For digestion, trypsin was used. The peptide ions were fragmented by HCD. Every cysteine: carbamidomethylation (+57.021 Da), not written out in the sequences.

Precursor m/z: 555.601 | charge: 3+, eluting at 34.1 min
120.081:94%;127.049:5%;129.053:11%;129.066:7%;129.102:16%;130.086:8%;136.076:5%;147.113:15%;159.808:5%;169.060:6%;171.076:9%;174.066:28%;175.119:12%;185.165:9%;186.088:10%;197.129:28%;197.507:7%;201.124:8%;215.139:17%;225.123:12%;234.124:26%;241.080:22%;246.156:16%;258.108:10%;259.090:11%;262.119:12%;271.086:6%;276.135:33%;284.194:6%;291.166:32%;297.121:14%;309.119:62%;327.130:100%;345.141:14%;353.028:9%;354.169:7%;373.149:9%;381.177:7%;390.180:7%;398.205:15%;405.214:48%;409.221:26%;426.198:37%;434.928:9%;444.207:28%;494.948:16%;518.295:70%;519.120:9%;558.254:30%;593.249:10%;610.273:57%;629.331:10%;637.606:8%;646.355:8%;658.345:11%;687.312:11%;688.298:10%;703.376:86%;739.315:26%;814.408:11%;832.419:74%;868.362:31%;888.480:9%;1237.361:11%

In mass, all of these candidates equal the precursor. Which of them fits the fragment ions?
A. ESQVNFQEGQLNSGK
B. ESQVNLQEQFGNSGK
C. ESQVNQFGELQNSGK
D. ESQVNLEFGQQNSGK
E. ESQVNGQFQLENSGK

A: ESQVNFQEGQLNSGK. b and y ions matched: 10 for A, 6 for B, 8 for C, 6 for D and 6 for E.

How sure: 99%
Assignments:
y(1)	147.113
y(3)	291.166
y(4)	405.214
y(5)	518.295
y(6)	646.355
y(7)	703.376
y(8)	832.419
b(3)	345.141
b(4)	444.207
b(5)	558.254
y(1)-H2O	129.102
y(1)-NH3	130.086
y(6)-NH3	629.331
y(8)-H2O	814.408
b(3)-H2O	327.130
b(4)-H2O	426.198
b(6)-H2O	687.312
b(6)-NH3	688.298
int GQ	186.088
int NF-CO	234.124
int QE	258.108
int NF	262.119
int FQ	276.135
int NFQ	390.180
imm. F	120.081